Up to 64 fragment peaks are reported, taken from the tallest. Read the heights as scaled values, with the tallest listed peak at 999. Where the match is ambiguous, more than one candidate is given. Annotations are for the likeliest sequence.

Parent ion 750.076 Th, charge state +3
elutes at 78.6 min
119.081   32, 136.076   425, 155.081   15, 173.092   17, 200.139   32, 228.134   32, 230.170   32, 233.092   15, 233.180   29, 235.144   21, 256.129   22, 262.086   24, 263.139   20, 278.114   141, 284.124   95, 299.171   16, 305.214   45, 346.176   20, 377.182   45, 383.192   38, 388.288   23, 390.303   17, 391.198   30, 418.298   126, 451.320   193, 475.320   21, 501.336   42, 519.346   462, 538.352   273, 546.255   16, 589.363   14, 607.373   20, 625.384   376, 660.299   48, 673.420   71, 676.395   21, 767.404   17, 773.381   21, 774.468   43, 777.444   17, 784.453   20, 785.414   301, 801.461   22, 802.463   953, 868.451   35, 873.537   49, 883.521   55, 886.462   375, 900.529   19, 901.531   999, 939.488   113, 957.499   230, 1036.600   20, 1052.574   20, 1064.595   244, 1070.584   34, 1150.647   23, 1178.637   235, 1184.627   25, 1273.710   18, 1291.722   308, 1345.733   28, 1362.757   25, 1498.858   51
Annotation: [(451.320, "y1 +K(tmtpro)"), (538.352, "y2 +S"), (625.384, "y3 +S"), (785.414, "y4 +C(cam)"), (886.462, "y5 +T"), (957.499, "y6 +A"), (1070.584, "y7 +L"), (1184.627, "y8 +N"), (418.298, "b1 +(tmtpro)-L"), (519.346, "b2 +T"), (673.420, "b4 +PG"), (802.463, "b5 +E"), (901.531, "b6 +V"), (1064.595, "b7 +Y"), (1178.637, "b8 +N"), (1291.722, "b9 +L"), (1362.757, "b10 +A"), (607.373, "y3-H2O"), (767.404, "y4-H2O"), (868.451, "y5-H2O"), (939.488, "y6-H2O"), (1052.574, "y7-H2O"), (501.336, "b2-H2O"), (784.453, "b5-H2O"), (883.521, "b6-H2O"), (1273.710, "b9-H2O"), (1345.733, "b10-NH3"), (390.303, "a1"), (774.468, "a5"), (873.537, "a6"), (1036.600, "a7"), (1150.647, "a8"), (155.081, "internal-PG"), (173.092, "internal-AT"), (200.139, "internal-NL-CO"), (228.134, "internal-NL"), (235.144, "internal-VY-CO"), (256.129, "internal-TPG"), (262.086, "internal-TC(cam)"), (263.139, "internal-VY"), (278.114, "internal-YN"), (284.124, "internal-PGE"), (299.171, "internal-NLA"), (377.182, "internal-VYN"), (383.192, "internal-PGEV"), (391.198, "internal-YNL"), (546.255, "internal-PGEVY"), (660.299, "internal-PGEVYN"), (136.076, "Y immonium"), (305.214, "cleaved tag")]
Possible peptides:
1. (tmtpro)-LTPGEVYNLATC(cam)SSK(tmtpro) [99%]
Calculated mass: 2247.2066 Da
Explained intensity: 95%
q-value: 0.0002

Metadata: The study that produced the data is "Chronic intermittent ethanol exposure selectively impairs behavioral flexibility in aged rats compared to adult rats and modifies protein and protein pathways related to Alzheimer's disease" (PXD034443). Sample organism: Rattus norvegicus. The sample: material: hippocampus; time: aged (70 weeks old at start); tmt mix: ethanol gavage and water gavage rats; fraction: 12. Proteolysis was carried out with trypsin. Instrument used: Q Exactive HF.